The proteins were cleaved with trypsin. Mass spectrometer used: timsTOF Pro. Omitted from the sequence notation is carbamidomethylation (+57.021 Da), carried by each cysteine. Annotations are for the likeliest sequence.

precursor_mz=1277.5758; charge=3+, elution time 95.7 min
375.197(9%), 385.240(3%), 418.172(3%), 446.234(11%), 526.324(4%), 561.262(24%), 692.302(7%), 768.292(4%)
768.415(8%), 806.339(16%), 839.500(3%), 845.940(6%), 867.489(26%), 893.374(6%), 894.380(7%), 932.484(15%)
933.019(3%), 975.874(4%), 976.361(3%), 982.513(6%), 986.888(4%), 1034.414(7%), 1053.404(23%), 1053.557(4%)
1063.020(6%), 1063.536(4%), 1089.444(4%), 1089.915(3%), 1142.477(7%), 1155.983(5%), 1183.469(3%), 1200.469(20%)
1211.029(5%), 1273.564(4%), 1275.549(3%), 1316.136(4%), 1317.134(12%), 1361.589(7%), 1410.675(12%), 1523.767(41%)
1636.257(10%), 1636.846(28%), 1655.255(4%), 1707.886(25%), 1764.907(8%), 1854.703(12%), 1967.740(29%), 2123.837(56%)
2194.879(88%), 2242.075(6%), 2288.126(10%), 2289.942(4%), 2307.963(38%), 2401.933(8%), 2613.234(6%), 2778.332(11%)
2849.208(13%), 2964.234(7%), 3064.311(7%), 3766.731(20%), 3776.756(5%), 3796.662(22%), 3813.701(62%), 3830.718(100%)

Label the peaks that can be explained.
375.197 = y3, 446.234 = y4, 561.262 = y5, 692.302 = y6, 806.339 = y7, 893.374 = y8, 1053.404 = y9, 1200.469 = y10, 1967.740 = y16, 2123.837 = y18, 2194.879 = y19, 2307.963 = y20, 1211.029 = y21++, 2849.208 = y26, 2964.234 = y27, 526.324 = b5, 768.415 = b7, 867.489 = b8, 982.513 = b9, 1053.557 = b10, 1410.675 = b14, 1523.767 = b15, 1636.846 = b16, 1707.886 = b17, 1764.907 = b18, 2288.126 = b22, 2778.332 = b26, 975.874 = y16-NH3++, 2289.942 = y20-H2O, 2613.234 = b25-H2O, 839.500 = a8, 3830.718 = parent, 418.172 = internal-GVNM[Oxidation], 894.380 = y8 M+1

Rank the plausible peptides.
LEGLLNQVDAGGDQIIAGVNM[Oxidation]YDDIFCSNMDANNK [99%]

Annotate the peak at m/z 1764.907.
The ion b18 accounts for m/z 1764.907: the first 18 residues (LEGLLNQVDAGGDQIIAG), charge 1+.

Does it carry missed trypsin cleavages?
There are none.